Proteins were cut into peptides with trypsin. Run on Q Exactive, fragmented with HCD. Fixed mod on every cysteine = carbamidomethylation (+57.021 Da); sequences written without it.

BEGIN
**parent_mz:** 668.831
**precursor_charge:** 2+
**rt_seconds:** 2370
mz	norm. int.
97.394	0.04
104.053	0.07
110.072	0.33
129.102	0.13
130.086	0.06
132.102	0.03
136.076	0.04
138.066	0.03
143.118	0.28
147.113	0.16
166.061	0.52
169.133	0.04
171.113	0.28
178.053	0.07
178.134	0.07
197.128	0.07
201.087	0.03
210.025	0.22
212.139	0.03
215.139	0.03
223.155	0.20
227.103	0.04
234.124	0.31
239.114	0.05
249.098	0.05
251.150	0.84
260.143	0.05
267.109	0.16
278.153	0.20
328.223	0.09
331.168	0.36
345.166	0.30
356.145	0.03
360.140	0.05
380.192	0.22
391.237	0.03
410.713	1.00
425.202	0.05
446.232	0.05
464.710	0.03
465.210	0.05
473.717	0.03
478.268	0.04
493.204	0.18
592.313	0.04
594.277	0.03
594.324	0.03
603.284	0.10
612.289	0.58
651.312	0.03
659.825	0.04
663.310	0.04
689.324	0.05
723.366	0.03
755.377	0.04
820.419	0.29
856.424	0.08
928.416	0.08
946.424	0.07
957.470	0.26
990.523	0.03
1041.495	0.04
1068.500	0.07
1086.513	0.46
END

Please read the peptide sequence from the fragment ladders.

The precursor at m/z 668.831 with charge 2+ has a neutral mass of 1335.647 Da.

The y series goes from the C-terminus, and its starting value is water plus a proton (19.018):
y1 147.113: +128.095 = K
y2 278.153: +131.040 = M
y3 391.237: +113.084 = L/I
y4 478.268: +87.031 = S
y5 592.313: +114.045 = N
y6 755.377: +163.064 = Y
y7 856.424: +101.047 = T
y8 957.470: +101.046 = T
y9 1086.513: +129.043 = E
Step from the last y ion to MH+: 250.14 = maybe H + L/I; order not shown

b series, read from the N-terminus, beginning at a proton (1.007):
b2 251.150: +250.143 = maybe H + L/I; order not shown
b3 380.192: +129.042 = E
b(n) 946.424: +566.232 = a gap, left open
Difference between MH+ less water and the last b ion: 372.22 = a gap, left open

Combined: [250.143]ETTYNSLMK. These steps give only the mass of each gap. Mass does not tell L from I, so L stands for either.

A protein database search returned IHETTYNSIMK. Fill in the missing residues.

250.143: IH, 250.143 by calculation
Calculated mass 1335.649 Da; observed 1335.647 Da.

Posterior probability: 99%
Annotation:
251.15 b2
612.29 y10++
1086.51 y9
110.07 imm(H)
957.47 y8
380.19 b3
223.16 a2
278.15 y2
147.11 y1
267.11 int(HE)
129.10 y1-H2O
603.28 y10-H2O++
856.42 y7
928.42 b8-H2O
946.42 b8
104.05 imm(M)
1068.50 y9-H2O
130.09 y1-NH3
249.10 int(HE-H2O)
239.11 int(HE-CO)
260.14 y2-H2O
659.83 precursor-H2O++
136.08 imm(Y)
592.31 y5
478.27 y4
755.38 y6
1041.50 b9-H2O
464.71 b8-H2O++
391.24 y3
473.72 b8++